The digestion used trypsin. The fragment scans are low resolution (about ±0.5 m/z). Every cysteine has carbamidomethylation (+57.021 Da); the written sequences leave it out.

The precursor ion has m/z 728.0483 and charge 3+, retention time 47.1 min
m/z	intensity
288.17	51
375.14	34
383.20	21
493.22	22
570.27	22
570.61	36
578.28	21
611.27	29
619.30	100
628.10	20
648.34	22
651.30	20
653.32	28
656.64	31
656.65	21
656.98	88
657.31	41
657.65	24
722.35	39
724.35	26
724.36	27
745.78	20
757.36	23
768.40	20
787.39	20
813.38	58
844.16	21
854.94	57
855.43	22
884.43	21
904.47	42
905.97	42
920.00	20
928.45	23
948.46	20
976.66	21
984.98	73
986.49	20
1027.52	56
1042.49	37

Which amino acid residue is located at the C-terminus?
Residue: arginine (R).

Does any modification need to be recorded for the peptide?
None.

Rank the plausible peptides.
TLCVHLGFVLGTAGHMAELR, probability 0.99

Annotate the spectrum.
y2 +LR at 288.17; y5 +MAE at 619.30; y7 +GH at 813.38; y8 +A at 884.43; y9^2 +T at 493.22; y10 +G at 1042.49; y11^2 +L at 578.28; y12^2 +V at 628.10; y16^2 at 854.94; y17^2 +V at 904.47; y18^2 +C at 984.98; y18^3 at 656.98; b3 +TLC at 375.14; b5 +VH at 611.27; b6 +L at 724.36; b8 +GF at 928.45; b9 +V at 1027.52; b18^2 at 948.46; y16^3 or b10^2 at 570.61; parent-18^3 at 722.35

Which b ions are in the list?
b3, b5, b6, b8, b9 and b18.

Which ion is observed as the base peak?
m/z 619.30 represents y5, namely the last 5 residues (MAELR), charge 1+.

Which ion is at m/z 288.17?
m/z 288.17 represents y2, namely the last 2 residues (LR), charge 1+.

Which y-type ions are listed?
y2, y5, y7, y8, y9, y10, y11, y12, y16, y17 and y18.